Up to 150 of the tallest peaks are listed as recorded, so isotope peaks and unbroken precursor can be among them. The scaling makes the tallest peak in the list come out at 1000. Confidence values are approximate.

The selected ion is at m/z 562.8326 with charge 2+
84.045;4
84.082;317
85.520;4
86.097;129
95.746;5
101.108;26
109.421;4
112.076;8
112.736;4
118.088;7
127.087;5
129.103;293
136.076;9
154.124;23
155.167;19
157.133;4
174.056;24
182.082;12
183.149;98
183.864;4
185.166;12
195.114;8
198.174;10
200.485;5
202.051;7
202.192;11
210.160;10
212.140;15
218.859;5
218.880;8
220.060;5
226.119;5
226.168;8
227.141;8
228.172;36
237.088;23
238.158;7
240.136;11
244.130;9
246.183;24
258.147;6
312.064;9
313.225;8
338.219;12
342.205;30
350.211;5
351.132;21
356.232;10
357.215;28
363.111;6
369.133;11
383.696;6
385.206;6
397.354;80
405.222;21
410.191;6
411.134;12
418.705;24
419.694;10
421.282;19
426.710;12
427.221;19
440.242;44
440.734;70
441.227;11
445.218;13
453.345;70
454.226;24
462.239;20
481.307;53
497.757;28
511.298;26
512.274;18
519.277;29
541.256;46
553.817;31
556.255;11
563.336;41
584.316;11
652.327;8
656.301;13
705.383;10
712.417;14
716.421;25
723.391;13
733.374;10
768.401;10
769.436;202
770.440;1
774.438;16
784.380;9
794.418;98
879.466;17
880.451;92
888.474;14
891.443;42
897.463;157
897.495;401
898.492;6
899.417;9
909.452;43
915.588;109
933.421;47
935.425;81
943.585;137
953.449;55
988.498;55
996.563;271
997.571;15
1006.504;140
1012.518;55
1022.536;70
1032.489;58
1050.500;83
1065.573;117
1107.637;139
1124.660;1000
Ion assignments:
1124.660 → parent
897.495 → y7
84.082 → K-NH3 immonium
996.563 → y8
769.436 → y6
943.585 → b8
915.588 → a8
440.734 → y7-NH3(2+)
228.172 → b2
101.108 → a1
997.571 → y8 M+1
712.417 → y5
182.082 → y1
338.219 → b3-H2O
584.316 → y4
210.160 → b2-H2O
356.232 → b3
136.076 → Y immonium
898.492 → y7 M+1
84.045 → Q-NH3 immonium
770.440 → y6 M+1
Possible peptides:
1. KVQGKRFVY [high]
Mods: none | Elemental formula: C53H85N15O12 | Calculated mass: 1123.6502 Da | Precursor error: +0.4 ppm | Bond coverage: 6 of 8 | Taxon: Homo sapiens | Measured neutral mass: 1123.651 Da | Order not fixed by the main ion series: R6-V8

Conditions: The material is from Homo sapiens. Conditions of this sample: extract: MHC class I immunoprecipitated peptides. Data were acquired on peptides that had not been treated with a protease. Data acquired on orbitrap.